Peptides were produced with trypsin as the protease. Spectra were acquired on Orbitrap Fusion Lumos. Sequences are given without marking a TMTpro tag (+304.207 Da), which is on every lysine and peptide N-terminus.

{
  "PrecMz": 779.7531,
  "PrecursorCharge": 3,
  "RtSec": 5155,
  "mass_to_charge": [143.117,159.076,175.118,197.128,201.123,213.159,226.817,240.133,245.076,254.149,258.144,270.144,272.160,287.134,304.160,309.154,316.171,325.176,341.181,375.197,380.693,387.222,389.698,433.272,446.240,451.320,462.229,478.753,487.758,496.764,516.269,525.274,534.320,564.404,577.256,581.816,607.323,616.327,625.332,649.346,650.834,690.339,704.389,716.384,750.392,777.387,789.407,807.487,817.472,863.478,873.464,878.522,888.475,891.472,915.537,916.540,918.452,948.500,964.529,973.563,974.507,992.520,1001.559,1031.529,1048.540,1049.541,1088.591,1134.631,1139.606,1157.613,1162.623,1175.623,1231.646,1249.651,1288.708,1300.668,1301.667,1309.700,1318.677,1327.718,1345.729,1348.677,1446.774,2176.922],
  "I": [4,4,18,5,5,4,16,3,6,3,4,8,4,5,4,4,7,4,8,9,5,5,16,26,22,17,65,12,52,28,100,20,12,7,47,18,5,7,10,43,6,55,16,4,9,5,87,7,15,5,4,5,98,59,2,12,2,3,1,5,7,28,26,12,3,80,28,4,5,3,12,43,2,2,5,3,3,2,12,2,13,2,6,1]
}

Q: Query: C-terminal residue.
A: Arginine, i.e. R.

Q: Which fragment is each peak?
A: 159.076 -> internal TG | 175.118 -> y1 | 201.123 -> internal LS | 213.159 -> internal LV | 240.133 -> internal GLS-H2O | 245.076 -> internal DE | 254.149 -> internal LTG-H2O | 258.144 -> internal GLS | 272.160 -> internal LTG | 287.134 -> y2-NH3 | 304.160 -> y2 | 375.197 -> y3 | 387.222 -> internal SSLV | 433.272 -> b1 | 462.229 -> y4 | 534.320 -> b2 | 577.256 -> y5 | 649.346 -> b3 | 690.339 -> y6 | 789.407 -> y7 | 863.478 -> a5 | 873.464 -> b5-H2O | 888.475 -> y8 | 891.472 -> b5 | 964.529 -> a6 | 974.507 -> b6-H2O | 992.520 -> b6 | 1001.559 -> y9 | 1031.529 -> b7-H2O | 1049.541 -> b7 | 1088.591 -> y10 | 1134.631 -> a8 | 1157.613 -> y11-H2O | 1162.623 -> b8 | 1175.623 -> y11 | 1231.646 -> b9-H2O | 1249.651 -> b9 | 1288.708 -> y12 | 1318.677 -> b10-H2O | 1327.718 -> y13-H2O | 1345.729 -> y13 | 1446.774 -> y14

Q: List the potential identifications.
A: QTDELTGLSSLVVLDSAER [0.99]

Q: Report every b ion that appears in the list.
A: b1, b2, b3, b5, b6, b7, b8 and b9.

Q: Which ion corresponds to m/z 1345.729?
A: m/z 1345.729 is assigned as y13, that is, the last 13 residues (GLSSLVVLDSAER), charge 1+.